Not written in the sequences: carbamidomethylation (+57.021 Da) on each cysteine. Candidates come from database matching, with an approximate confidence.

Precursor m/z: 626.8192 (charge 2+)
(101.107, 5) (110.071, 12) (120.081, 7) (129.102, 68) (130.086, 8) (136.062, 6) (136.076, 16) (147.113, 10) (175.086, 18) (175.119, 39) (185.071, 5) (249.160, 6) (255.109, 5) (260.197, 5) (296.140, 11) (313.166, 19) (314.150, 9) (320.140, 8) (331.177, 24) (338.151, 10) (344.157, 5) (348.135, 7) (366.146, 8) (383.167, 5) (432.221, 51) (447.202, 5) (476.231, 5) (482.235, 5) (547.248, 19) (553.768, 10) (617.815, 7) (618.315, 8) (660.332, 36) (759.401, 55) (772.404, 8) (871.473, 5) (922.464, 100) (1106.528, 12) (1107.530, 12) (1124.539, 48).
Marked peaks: 922.464 = y8 | 759.401 = y7 | 432.221 = y4 | 1124.539 = y9 | 175.119 = y1 | 660.332 = y6 | 331.177 = b2 | 313.166 = b2-H2O | 547.248 = y5 | 136.076 = immonium Y | 1107.530 = y9-H2O 13C | 1106.528 = y9-H2O | 553.768 = y9-H2O(2+) | 338.151 = int W(ox)Y-CO | 314.150 = b2-NH3 | 366.146 = int W(ox)Y | 618.315 = parent-H2O(2+) 13C | 617.815 = parent-H2O(2+) | 101.107 = a1 | 476.231 = b3-H2O | 344.157 = y3-NH3
ID: KW(ox)YVIDAADR, probability 99%
Modifications: oxidation on W2
Formula: C57H85N15O17
Calculated mass: 1251.6248 Da
Mass error: -0.7 ppm
Matched intensity: 71%
Precursor neutral mass: 1251.624 Da
Stretches of unproven order: A7-D9

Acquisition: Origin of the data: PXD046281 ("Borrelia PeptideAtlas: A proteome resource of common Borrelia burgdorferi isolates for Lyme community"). The origin of the sample is Borreliella burgdorferi. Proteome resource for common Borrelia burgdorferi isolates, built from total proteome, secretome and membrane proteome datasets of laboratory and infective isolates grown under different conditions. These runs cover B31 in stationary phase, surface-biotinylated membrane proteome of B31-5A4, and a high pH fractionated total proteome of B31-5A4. The sample: run type: fraction series; strain: B31-5A4; extract: total proteome, high pH reversed-phase fractionation; fraction: fraction 3.